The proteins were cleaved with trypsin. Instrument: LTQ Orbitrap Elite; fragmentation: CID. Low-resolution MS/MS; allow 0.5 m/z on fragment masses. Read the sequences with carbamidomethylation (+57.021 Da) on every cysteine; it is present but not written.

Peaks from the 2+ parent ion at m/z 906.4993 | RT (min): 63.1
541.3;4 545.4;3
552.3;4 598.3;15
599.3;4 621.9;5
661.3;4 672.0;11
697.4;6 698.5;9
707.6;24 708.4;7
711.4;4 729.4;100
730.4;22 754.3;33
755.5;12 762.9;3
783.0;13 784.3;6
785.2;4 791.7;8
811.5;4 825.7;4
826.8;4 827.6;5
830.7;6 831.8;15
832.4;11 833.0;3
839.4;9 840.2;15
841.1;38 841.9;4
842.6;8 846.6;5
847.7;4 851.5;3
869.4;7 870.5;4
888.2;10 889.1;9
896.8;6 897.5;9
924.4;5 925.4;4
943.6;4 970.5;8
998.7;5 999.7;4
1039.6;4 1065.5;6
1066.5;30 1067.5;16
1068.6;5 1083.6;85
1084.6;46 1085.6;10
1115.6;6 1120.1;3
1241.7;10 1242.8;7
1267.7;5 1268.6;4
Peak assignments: 545.4 = y5, 729.4 = y7, 943.6 = y9, 1115.6 = y11, 697.4 = b6, 754.3 = b7, 869.4 = b8, 970.5 = b9, 1083.6 = b10, 1267.7 = b12, 791.7 = b15++, 841.1 = b16++, 711.4 = y7-H2O, 851.5 = b8-H2O, 1065.5 = b10-H2O, 1066.5 = b10-NH3, 842.6 = y8 or y16++, 897.5 = precursor-H2O++, 730.4 = y7 isotope, 755.5 = b7 isotope, 870.5 = b8 isotope, 1067.5 = b10-NH3 isotope, 1084.6 = b10 isotope, 1268.6 = b12 isotope
Top hit: QAIRVEGDTLPSSK(ac)GVL, probability 99%
Chemical formula: C78H134N22O27 | Calculated monoisotopic mass: 1810.9789 Da | Matched intensity: 63% | Bond coverage: 8 of 16 | Precursor neutral mass: 1810.984 Da | Residues the ladder does not order: Q1-E6, P11-S12, S13-G15